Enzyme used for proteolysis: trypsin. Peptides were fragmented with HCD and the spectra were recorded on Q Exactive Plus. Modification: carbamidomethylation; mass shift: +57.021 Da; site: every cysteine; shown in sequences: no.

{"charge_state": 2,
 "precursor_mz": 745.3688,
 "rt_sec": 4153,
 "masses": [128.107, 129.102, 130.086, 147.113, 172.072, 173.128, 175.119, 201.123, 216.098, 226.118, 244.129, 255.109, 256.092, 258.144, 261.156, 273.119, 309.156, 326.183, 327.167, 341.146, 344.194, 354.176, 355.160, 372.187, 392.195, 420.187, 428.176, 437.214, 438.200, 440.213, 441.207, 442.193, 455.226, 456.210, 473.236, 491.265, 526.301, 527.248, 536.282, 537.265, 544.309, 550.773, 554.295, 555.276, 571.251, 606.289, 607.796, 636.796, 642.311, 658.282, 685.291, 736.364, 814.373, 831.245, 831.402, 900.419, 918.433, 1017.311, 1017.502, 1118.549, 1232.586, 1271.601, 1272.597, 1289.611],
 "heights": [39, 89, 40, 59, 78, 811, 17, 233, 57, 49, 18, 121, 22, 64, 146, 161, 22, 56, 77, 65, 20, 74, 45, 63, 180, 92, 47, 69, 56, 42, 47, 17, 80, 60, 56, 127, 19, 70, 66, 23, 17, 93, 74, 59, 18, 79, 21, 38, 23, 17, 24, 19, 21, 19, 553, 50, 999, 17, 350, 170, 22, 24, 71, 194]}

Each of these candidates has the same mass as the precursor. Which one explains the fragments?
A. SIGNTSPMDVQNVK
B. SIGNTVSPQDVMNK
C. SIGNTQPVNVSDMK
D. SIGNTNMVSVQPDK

B = SIGNTVSPQDVMNK.

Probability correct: 99%
Fragment annotation: 129.102: y1-H2O, 130.086: y1-NH3, 147.113: y1, 172.072: internal-GN, 173.128: a2, 201.123: b2, 216.098: internal-NT, 226.118: internal-PQ, 244.129: y2-NH3, 255.109: internal-GNT-H2O, 258.144: b3, 261.156: y2, 273.119: internal-GNT, 341.146: internal-PQD, 344.194: a4, 354.176: b4-H2O, 355.160: b4-NH3, 372.187: b4, 392.195: y3, 428.176: internal-SPQD, 440.213: internal-PQDV, 455.226: b5-H2O, 456.210: b5-NH3, 473.236: b5, 491.265: y4, 550.773: y10-H2O^2, 554.295: b6-H2O, 555.276: b6-NH3, 571.251: internal-PQDVM, 606.289: y5, 607.796: y11-H2O^2, 636.796: y12-NH3^2, 642.311: b7-NH3, 736.364: prec-H2O^2, 814.373: y7-NH3, 831.402: y7, 900.419: y8-H2O, 918.433: y8, 1017.502: y9, 1118.549: y10, 1232.586: y11, 1271.601: y12-H2O, 1272.597: y12-NH3, 1289.611: y12